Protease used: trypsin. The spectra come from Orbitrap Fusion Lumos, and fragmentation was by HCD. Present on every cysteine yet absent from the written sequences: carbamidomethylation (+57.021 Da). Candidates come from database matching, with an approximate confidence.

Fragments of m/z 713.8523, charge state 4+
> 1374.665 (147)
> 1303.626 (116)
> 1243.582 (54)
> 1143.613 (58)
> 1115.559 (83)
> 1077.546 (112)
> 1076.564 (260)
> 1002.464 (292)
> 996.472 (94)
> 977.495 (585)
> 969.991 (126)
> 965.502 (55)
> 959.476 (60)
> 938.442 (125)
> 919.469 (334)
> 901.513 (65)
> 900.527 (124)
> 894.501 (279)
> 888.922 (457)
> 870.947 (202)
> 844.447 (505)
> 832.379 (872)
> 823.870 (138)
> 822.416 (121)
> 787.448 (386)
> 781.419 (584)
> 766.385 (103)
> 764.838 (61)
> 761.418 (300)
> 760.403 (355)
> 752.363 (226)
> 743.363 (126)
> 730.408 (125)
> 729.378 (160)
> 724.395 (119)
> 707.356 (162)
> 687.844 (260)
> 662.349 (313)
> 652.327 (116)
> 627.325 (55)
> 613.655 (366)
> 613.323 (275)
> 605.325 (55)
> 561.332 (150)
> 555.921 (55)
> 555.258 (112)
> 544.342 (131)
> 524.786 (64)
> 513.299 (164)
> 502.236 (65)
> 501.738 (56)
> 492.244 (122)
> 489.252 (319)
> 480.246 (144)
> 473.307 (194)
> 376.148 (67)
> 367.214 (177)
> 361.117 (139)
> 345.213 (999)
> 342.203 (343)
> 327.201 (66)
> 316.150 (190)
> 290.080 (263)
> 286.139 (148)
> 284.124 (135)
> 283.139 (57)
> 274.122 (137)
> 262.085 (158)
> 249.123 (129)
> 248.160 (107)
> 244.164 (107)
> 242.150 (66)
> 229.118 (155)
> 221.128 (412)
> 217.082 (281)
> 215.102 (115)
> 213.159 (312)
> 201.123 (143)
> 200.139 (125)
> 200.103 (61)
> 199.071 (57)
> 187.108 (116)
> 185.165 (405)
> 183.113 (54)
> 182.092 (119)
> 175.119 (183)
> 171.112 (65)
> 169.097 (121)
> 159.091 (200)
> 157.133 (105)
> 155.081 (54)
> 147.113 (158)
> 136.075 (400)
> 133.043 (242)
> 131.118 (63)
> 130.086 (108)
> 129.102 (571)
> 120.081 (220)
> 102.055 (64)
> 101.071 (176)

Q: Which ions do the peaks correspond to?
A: 147.11 y1, 248.16 y2, 345.21 y3, 473.31 y4, 544.34 y5, 787.45 y7, 900.53 y8, 1143.61 y10, 1303.63 y11, 652.33 y11^2, 1374.67 y12, 687.84 y12^2, 752.36 y13^2, 832.38 y14^2, 555.26 y14^3, 888.92 y15^2, 249.12 b2, 492.24 b4, 605.33 b5, 662.35 b6, 761.42 b7, 977.50 b9, 489.25 b9^2, 1076.56 b10, 129.10 y1-H2O, 130.09 y1-NH3, 327.20 y3-H2O, 743.36 y13-H2O^2, 823.87 y14-NH3^2, 844.45 b8-H2O, 959.48 b9-H2O, 480.25 b9-H2O^2, 766.39 b14-H2O^2, 221.13 a2, 171.11 int(LG), 183.11 int(VT-H2O), 185.17 int(VL-CO), 187.11 int(DV-CO), 199.07 int(TD-H2O), 200.14 int(AK), 201.12 int(VT), 213.16 int(VL), 215.10 int(DV), 217.08 int(TD), 229.12 int(DL), 242.15 int(QL), 262.09 int(CE-CO), 274.12 int(LC), 286.14 int(DLG), 290.08 int(CE), 316.15 int(VTD), 361.12 int(CEA), 502.24 int(VLCE), 101.07 imm(Q), 102.06 imm(E), 120.08 imm(F), 133.04 imm(C(cam)), 159.09 imm(W)

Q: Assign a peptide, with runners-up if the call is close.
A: TFKDLGVTDVLCEACDQLGWAKPTK (confidence 0.99)

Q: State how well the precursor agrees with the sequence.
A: Referenced to the computed m/z of 713.8544, the error is -2.9 ppm.

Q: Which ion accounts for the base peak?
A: The signal at m/z 345.213 corresponds to y3, namely the last 3 residues (PTK), charge 1+.